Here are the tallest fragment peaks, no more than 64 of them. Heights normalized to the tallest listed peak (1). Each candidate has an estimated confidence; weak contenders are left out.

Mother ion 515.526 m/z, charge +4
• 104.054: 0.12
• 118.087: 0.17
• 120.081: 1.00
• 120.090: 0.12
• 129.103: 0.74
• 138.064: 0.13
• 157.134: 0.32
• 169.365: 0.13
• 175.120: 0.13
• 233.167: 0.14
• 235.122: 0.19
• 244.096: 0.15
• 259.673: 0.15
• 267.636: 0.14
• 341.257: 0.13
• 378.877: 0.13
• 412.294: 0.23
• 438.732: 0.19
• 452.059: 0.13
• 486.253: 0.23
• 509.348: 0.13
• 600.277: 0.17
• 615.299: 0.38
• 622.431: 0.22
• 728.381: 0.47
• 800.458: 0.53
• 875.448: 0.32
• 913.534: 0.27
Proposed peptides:
1. ALKVPLNEDGFFLEAHMK | 0.90
Formula: C95H147N23O26S | Calculated mass: 2058.0608 Da | Protein: Dihydroprymidine dehydrogenase domain II, 4Fe-4S cluster (DEACI_4127, A0A8S0WRH5) | Residues: 1330-1347 | Species: Acididesulfobacillus acetoxydans | Observed mass: 2058.075 Da
Peak assignments: 104.05 imm M, 120.08 imm F, 129.10 y1-H2O+, 157.13 a2+, 244.10 NE internal, 341.26 LKV internal, 412.29 b4+, 486.25 y4+, 509.35 b5+, 615.30 y5+, 622.43 b6+, 728.38 y6+, 875.45 y7+

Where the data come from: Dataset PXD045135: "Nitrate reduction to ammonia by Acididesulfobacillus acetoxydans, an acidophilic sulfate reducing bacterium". Organism(s): Acididesulfobacillus acetoxydans. Experimental condition: strain: DSM 29876; material: cells; medium: anoxic basal medium with glycerol and yeast extract; time: mid-exponential phase; treatment: sulfate as electron acceptor (20 mM sulfate). Peptides were generated by digestion with trypsin. For these measurements the instrument was Orbitrap Exploris 480 and fragmentation was done by HCD.